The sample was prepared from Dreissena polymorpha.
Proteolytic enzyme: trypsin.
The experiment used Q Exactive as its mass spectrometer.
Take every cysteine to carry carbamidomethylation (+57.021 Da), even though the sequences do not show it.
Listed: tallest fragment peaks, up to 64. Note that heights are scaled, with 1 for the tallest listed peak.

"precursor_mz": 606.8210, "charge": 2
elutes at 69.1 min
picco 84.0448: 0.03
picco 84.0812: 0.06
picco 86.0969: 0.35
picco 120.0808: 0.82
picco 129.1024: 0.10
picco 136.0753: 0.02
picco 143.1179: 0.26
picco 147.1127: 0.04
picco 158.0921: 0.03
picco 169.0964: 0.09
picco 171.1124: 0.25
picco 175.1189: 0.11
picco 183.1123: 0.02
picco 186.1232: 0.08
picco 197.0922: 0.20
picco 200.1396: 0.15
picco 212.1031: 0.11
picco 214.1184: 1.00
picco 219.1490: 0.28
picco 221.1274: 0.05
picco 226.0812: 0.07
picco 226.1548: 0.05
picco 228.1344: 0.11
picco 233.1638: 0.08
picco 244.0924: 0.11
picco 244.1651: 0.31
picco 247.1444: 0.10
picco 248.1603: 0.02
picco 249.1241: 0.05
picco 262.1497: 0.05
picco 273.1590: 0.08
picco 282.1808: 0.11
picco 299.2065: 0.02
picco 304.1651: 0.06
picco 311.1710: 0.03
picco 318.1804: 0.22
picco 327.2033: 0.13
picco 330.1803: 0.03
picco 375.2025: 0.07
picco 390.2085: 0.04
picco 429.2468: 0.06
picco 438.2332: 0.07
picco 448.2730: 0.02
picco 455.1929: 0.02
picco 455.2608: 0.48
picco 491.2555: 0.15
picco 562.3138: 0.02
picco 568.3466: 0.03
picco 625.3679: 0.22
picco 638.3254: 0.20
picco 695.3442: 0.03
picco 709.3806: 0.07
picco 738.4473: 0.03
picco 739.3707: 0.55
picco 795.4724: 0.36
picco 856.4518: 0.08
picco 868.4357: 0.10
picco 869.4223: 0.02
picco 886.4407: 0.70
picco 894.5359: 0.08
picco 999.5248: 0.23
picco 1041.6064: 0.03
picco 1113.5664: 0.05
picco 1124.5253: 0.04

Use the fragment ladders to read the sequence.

Given a precursor m/z of 606.8210 and a charge of 2+, the neutral mass equals 1211.627 Da.

y-ion series, C-terminus onward, starting at 19.018 (water plus a proton):
y1 175.1189: +156.1011 = R
y2 262.1497: +87.0308 = S
y3 390.2085: +128.0588 = Q
y4 491.2555: +101.0470 = T
y5 638.3254: +147.0699 = F
y6 739.3707: +101.0453 = T
y7 886.4407: +147.0700 = F
y8 999.5248: +113.0841 = L/I
y9 1113.5664: +114.0416 = N
From: last y ion; to: whole peptide (MH+); difference: 99.07 = V

Beginning at a proton (1.007), read the b ions from the N-terminus:
b2 214.1184: +213.1111 = a gap, perhaps G + R, or N + V
b3 327.2033: +113.0849 = L/I

The peptide in the match is VNIFTFTQSR, at 1211.630 Da by calculation. Telling L from I takes more than these masses.

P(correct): 0.99
Fragment ions: 214.12 -> b2, 120.08 -> immonium F, 886.44 -> y7, 739.37 -> y6, 86.10 -> immonium L/I, 999.52 -> y8, 197.09 -> b2-NH3, 638.33 -> y5, 491.26 -> y4, 200.14 -> int NI-CO, 327.20 -> b3, 228.13 -> int NI, 175.12 -> y1, 868.44 -> y7-H2O, 186.12 -> a2, 375.20 -> int NIF, 1113.57 -> y9, 262.15 -> y2, 221.13 -> int FT-CO, 249.12 -> int FT, 390.21 -> y3, 84.04 -> immonium Q-NH3, 158.09 -> y1-NH3, 869.42 -> y7-NH3, 299.21 -> a3
Likely co-fragmented peptide: AVFVGIGLPNPK [z=2] - 147.11 -> y1, 171.11 -> b2, 244.17 -> y2, 318.18 -> b3, 455.26 -> y4, 568.35 -> y5, 625.37 -> y6, 738.45 -> y7, 795.47 -> y8, 894.54 -> y9, 1041.61 -> y10